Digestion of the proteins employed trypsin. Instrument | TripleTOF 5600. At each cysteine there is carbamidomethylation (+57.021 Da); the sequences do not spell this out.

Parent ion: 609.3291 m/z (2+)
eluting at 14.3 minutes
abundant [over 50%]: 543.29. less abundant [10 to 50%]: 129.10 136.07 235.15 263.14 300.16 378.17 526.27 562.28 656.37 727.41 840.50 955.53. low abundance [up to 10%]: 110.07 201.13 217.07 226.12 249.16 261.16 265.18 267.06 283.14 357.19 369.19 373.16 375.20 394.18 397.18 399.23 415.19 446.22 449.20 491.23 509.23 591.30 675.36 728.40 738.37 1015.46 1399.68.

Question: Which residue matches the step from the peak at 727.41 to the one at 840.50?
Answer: With a residue mass of 113.08, leucine or isoleucine (L/I) matches the gap of 113.09.

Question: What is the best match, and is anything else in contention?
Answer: YVDIAIPANNK (99%)

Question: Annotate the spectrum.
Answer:
129.10: y1-18
136.07: immonium Y
235.15: a2
263.14: b2
283.14: internal PAN
357.19: y3-18
375.20: y3
378.17: b3
397.18: internal PANN
526.27: y5-17
543.29: y5
562.28: b5
656.37: y6
675.36: b6
727.41: y7
840.50: y8
955.53: y9

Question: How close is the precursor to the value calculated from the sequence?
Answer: The calculated m/z is 609.3299, so the error is -1.3 ppm.

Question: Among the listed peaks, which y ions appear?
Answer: y3, y5, y6, y7, y8 and y9.

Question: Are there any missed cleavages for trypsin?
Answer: None present.